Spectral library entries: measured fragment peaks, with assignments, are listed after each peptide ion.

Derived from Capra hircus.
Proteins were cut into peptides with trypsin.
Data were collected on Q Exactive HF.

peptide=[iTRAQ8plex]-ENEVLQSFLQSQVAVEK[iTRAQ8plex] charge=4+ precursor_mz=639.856
<pre>
- 101.071: 130 "imm Q"
- 102.055: 95 "imm E"
- 110.071: 50
- 139.086: 42
- 141.092: 42
- 143.102: 126
- 143.119: 43
- 145.101: 124
- 147.109: 120
- 159.104: 47
- 163.111: 45
- 171.113: 39
- 198.088: 55
- 201.125: 36
- 201.180: 292
- 203.183: 125
- 205.191: 62
- 216.099: 83
- 219.191: 266
- 221.194: 109
- 223.202: 42
- 227.432: 54
- 242.151: 88
- 305.208: 127 "cleaved tag"
- 326.148: 33
- 339.172: 54
- 344.162: 45
- 390.297: 39
- 418.292: 160
- 425.799: 152
- 434.248: 138 "b1+"
- 443.233: 34
- 451.313: 216 "y1+"
- 482.817: 60
- 483.312: 999
- 525.855: 45
- 539.852: 349
- 543.787: 54
- 548.293: 109 "b2+"
- 562.350: 45 "y2-H2O+"
- 580.359: 169 "y2+"
- 590.378: 276
- 603.881: 54
- 604.376: 878
- 625.895: 44
- 649.344: 66 "a3+"
- 661.413: 112 "y3-H2O+"
- 677.336: 431 "b3+"
- 679.420: 98 "y3+"
- 750.464: 103 "y4+"
- 774.499: 48
- 776.404: 296 "b4+"
- 790.463: 53
- 823.512: 35
- 849.531: 51 "y5+"
- 875.549: 44
- 889.495: 130 "b5+"
- 903.539: 153
- 974.581: 93
- 989.564: 42
- 1017.548: 50 "b6+"
- 1061.622: 38
- 1065.641: 49
- 1086.570: 56 "b7-H2O+"
</pre>
Reliability: near certain

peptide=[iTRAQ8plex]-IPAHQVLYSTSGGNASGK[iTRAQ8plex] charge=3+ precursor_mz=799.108
<pre>
- 101.071: 125 "imm Q"
- 110.071: 571 "imm H"
- 136.076: 104 "imm Y"
- 139.087: 88
- 141.093: 131
- 143.081: 93
- 145.100: 107
- 147.109: 200
- 149.117: 89
- 163.111: 86
- 169.098: 62 "int PA"
- 171.077: 146
- 171.232: 50
- 171.297: 49
- 175.120: 67
- 183.113: 59
- 201.183: 183
- 203.184: 187
- 205.190: 116
- 219.191: 81
- 221.194: 88
- 223.201: 74
- 266.125: 61 "int HQ"
- 305.206: 192
- 306.155: 62 "int PAH"
- 348.229: 114
- 357.139: 46
- 362.225: 420 "b4++"
- 370.736: 415
- 390.296: 47 "a1+"
- 412.258: 96
- 416.227: 61
- 418.293: 667 "b1+"
- 425.758: 59
- 426.254: 999 "b5++"
- 434.215: 134 "int PAHQ"
- 451.316: 134 "y1+"
- 453.274: 55
- 461.785: 122
- 462.296: 56
- 475.788: 497 "b6++"
- 491.272: 113 "y8++"
- 508.335: 170 "y2+"
- 526.071: 41
- 532.330: 144 "b7++"
- 533.284: 67 "y9-NH3++"
- 558.383: 55 "a3+"
- 586.381: 316 "b3+"
- 595.368: 131 "y3+"
- 620.313: 59
- 646.369: 83
- 666.404: 71 "y4+"
- 723.438: 142 "b4+"
- 733.370: 140
- 824.928: 45
- 837.463: 66 "y6+"
- 857.497: 47
- 861.428: 49
- 894.481: 86 "y7+"
- 981.507: 63 "y8+"
- 1169.618: 59 "y10+"
</pre>
Reliability: near certain

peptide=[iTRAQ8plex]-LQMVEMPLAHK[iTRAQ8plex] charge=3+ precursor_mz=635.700
<pre>
- 101.071: 108 "imm Q"
- 102.055: 318 "imm E"
- 104.053: 775 "imm M"
- 110.071: 999 "imm H"
- 139.087: 71
- 141.092: 105
- 141.104: 91
- 145.101: 77
- 147.107: 216
- 156.077: 90
- 157.097: 65
- 159.104: 144
- 163.111: 94
- 165.118: 146
- 175.119: 241
- 181.108: 99 "int AH-CO"
- 183.149: 244 "int PL-CO"
- 197.165: 101
- 201.087: 74
- 201.183: 356
- 203.121: 68
- 203.184: 151
- 205.190: 73
- 209.104: 125 "int AH"
- 211.145: 187 "int PL"
- 219.193: 296
- 221.195: 149
- 223.201: 86
- 227.115: 69
- 227.424: 218
- 229.119: 66 "int VE"
- 242.150: 97
- 273.680: 132
- 282.181: 131 "int PLA"
- 294.691: 475 "y2++"
- 305.210: 466 "cleaved tag"
- 323.220: 86
- 330.210: 208 "y3++"
- 339.201: 143
- 388.284: 142
- 388.736: 88
- 390.299: 103 "a1+"
- 418.294: 493 "b1+"
- 435.276: 196 "y5++"
- 448.278: 85
- 451.316: 972 "y1+"
- 452.273: 83
- 518.359: 94 "a2+"
- 546.352: 871 "b2+"
- 565.354: 129
- 588.375: 574 "y2+"
- 617.268: 66
- 649.392: 94 "a3+"
- 659.407: 224 "y3+"
- 677.394: 744 "b3+"
- 748.469: 64 "a4+"
- 772.495: 99 "y4+"
- 776.463: 421 "b4+"
- 869.541: 388 "y5+"
- 870.558: 78
- 877.508: 89 "a5+"
- 905.502: 950 "b5+"
- 1000.573: 70
- 1036.541: 304 "b6+"
</pre>
Reliability: near certain

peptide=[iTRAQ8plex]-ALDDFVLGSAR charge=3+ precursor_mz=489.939
<pre>
- 102.055: 88
- 110.072: 91
- 112.087: 57 "imm R-NH3"
- 128.584: 35
- 129.103: 34
- 136.076: 52
- 139.087: 63
- 141.092: 57
- 141.926: 35
- 143.109: 60
- 145.101: 105
- 147.109: 207
- 149.116: 81
- 153.108: 198
- 158.093: 225 "y1-NH3+"
- 158.278: 37
- 159.105: 41
- 163.112: 53
- 171.116: 46
- 171.383: 35
- 175.119: 382 "y1+"
- 185.166: 71 "int VL-CO"
- 187.109: 39
- 198.088: 69
- 201.182: 178
- 203.183: 155
- 205.191: 67
- 213.158: 36 "int VL"
- 219.150: 65
- 219.192: 121
- 221.195: 71
- 223.202: 64
- 226.882: 36
- 227.424: 45
- 229.128: 120 "y2-NH3+"
- 235.107: 62
- 246.157: 51 "y2+"
- 304.225: 40
- 305.207: 167
- 316.162: 46 "y3-NH3+"
- 333.188: 57 "y3+"
- 344.145: 73 "int LDD"
- 362.231: 48
- 372.199: 49 "y4-H2O+"
- 373.184: 96 "y4-NH3+"
- 375.247: 45
- 376.246: 641 "b1+"
- 390.210: 767 "y4+"
- 391.695: 33
- 418.293: 95
- 443.258: 32
- 451.318: 112
- 462.334: 35
- 486.268: 54 "y5-NH3+"
- 503.294: 792 "y5+"
- 602.362: 199 "y6+"
- 604.356: 215 "b3+"
- 643.307: 141
- 718.394: 50
- 719.384: 999 "b4+"
- 749.434: 65 "y7+"
- 838.463: 136 "a5+"
- 866.450: 164 "b5+"
</pre>
Reliability: near certain

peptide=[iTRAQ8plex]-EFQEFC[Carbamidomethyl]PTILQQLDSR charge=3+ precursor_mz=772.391
<pre>
- 101.071: 163 "imm Q"
- 102.055: 170 "imm E"
- 110.071: 57
- 133.043: 555 "imm C(cam)"
- 141.093: 53
- 145.100: 69
- 147.109: 88
- 158.092: 82 "y1-NH3+"
- 159.105: 51
- 165.102: 179
- 171.112: 179 "int PT-CO"
- 175.119: 186 "y1+"
- 181.097: 254 "int PT-H2O"
- 187.144: 49
- 199.107: 232 "int PT"
- 201.182: 103
- 203.184: 60
- 219.193: 84
- 221.195: 55
- 231.114: 57
- 240.098: 48
- 241.082: 66
- 242.150: 112 "int LQ"
- 245.125: 58 "y2-NH3+"
- 257.125: 68 "int QQ"
- 259.107: 61
- 262.151: 999 "y2+"
- 276.134: 94 "int FQ"
- 294.180: 90 "int PTI-H2O"
- 305.207: 88
- 312.192: 86 "int PTI"
- 341.126: 104 "int C[Carbamidomethyl]PT-H2O"
- 353.183: 50
- 355.191: 48
- 359.138: 51 "int C[Carbamidomethyl]PT"
- 360.151: 67 "y3-NH3+"
- 370.205: 77 "int LQQ"
- 377.179: 132 "y3+"
- 406.258: 73 "a1+"
- 418.293: 55
- 419.714: 88
- 434.251: 851 "b1+"
- 490.263: 69 "y4+"
- 553.328: 116 "a2+"
- 581.319: 434 "b2+"
- 598.343: 92
- 618.319: 150 "y5+"
- 681.385: 110 "a3+"
- 709.378: 568 "b3+"
- 728.367: 55 "y6-H2O+"
- 729.354: 108 "y6-NH3+"
- 746.378: 258 "y6+"
- 810.422: 186
- 838.420: 894 "b4+"
- 859.463: 463 "y7+"
- 957.492: 139 "a5+"
- 972.548: 168 "y8+"
- 985.489: 283 "b5+"
- 1054.510: 80
- 1073.589: 108 "y9+"
- 1117.522: 90 "a6+"
- 1145.518: 134 "b6+"
- 1152.632: 60 "y10-H2O+"
- 1170.645: 455 "y10+"
</pre>
Reliability: near certain